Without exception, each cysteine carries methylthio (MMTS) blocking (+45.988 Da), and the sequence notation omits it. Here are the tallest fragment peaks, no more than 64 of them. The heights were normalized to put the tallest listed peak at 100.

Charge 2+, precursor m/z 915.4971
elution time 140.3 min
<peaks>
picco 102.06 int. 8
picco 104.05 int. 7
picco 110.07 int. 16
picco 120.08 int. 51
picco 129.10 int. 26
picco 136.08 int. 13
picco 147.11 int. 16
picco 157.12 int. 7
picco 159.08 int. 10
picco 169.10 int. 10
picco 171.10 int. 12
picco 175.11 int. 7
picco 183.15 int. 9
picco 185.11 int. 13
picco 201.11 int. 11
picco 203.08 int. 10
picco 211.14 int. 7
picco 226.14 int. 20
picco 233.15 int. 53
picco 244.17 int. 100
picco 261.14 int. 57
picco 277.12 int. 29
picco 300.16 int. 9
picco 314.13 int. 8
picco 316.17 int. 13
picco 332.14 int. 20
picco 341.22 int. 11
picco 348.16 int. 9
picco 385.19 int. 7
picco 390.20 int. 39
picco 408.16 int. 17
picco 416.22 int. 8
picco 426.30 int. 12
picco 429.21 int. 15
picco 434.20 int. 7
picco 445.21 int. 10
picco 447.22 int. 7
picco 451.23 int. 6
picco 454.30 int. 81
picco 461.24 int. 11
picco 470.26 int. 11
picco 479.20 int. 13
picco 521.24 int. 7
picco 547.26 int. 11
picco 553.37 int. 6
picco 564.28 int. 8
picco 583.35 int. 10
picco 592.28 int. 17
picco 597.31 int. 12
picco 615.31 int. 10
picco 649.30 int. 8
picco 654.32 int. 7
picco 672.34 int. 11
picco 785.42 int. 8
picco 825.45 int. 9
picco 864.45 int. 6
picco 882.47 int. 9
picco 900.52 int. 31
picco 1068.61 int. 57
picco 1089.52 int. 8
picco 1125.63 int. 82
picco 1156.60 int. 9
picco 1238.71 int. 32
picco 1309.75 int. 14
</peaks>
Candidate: LFEMALGPAPYSVPIPK
Certainty: 99%
Modifications: none
Monoisotopic mass: 1828.9797 Da
Precursor error: -0.0 ppm
Share of listed intensity explained: 60%
Backbone bonds with an ion: 10 of 16
Residues the ladder does not order: L1-F2, P8-A9, P10-S12, P14-I15, P16-K17
Assigned peaks: imm. E at 102.06, imm. M at 104.05, imm. F at 120.08, imm. Y at 136.08, int. PI-CO at 183.15, int. MA at 203.08, int. PI at 211.14, y2 at 244.17, int. FE at 277.12, int. MAL at 316.17, int. PYS at 348.16, b3 at 390.20, int. FEM at 408.16, int. PAPY at 429.21, int. EMAL at 445.21, int. PYSV at 447.22, y4 at 454.30, int. FEMA at 479.20, b4 at 521.24, y5 at 553.37, a5 at 564.28, b5 at 592.28, int. PAPYSV at 615.31, y15 2+ at 785.42, y8 at 900.52, y10 at 1068.61, y11 at 1125.63, y12 at 1238.71, y13 at 1309.75

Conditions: The sample is from Gallus gallus. Conditions of this sample: strain: specific-pathogen-free White Leghorn; material: spleen; time: 4 days post-infection. The proteins were cleaved with trypsin. Run on Q Exactive.